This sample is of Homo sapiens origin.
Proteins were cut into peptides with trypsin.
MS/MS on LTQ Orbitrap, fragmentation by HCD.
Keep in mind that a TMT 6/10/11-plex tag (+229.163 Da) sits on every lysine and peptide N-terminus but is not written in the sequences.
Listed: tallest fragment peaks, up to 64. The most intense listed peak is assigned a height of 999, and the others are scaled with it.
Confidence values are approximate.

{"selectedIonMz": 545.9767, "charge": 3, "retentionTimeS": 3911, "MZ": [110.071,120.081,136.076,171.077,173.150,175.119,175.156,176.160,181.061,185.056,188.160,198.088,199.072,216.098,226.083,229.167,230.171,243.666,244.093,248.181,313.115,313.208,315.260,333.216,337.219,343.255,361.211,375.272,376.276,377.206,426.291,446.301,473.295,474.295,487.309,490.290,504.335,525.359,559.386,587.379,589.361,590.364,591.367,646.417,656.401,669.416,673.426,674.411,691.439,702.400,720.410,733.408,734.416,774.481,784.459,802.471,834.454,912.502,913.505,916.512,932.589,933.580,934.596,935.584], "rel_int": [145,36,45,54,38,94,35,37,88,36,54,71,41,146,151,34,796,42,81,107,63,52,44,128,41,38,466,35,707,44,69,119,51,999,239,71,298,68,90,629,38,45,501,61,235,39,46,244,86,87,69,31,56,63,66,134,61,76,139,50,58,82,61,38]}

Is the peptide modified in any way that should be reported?
No, nothing to report.

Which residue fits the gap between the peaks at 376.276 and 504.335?
Spacing 128.059 -> glutamine (Q), residue mass 128.059.

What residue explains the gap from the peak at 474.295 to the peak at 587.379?
The gap equals 113.084 and corresponds to leucine or isoleucine (L/I), which has a residue mass of 113.084.

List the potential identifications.
MLLSQNESQK (confident, 99%)

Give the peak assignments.
198.088 is internal SQ-H2O; 216.098 is internal SQ; 226.083 is internal NE-H2O; 230.171 is intact tag; 244.093 is internal NE; 333.216 is a_1; 361.211 is b_1; 376.276 is y_1; 446.301 is a_2; 474.295 is b_2; 487.309 is y_2-NH3; 504.335 is y_2; 559.386 is a_3; 587.379 is b_3; 591.367 is y_3; 646.417 is a_4; 656.401 is b_4-H2O; 674.411 is b_4; 702.400 is y_4-H2O; 720.410 is y_4; 784.459 is b_5-H2O; 802.471 is b_5; 834.454 is y_5; 916.512 is b_6

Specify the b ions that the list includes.
b1, b2, b3, b4, b5 and b6.

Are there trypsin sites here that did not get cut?
No missed cleavages.

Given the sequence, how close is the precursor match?
The computed m/z is 545.9762; the error is therefore +0.9 ppm.

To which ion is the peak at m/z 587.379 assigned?
m/z 587.379 is identified as b_3, representing the first 3 residues (MLL), charge 1+.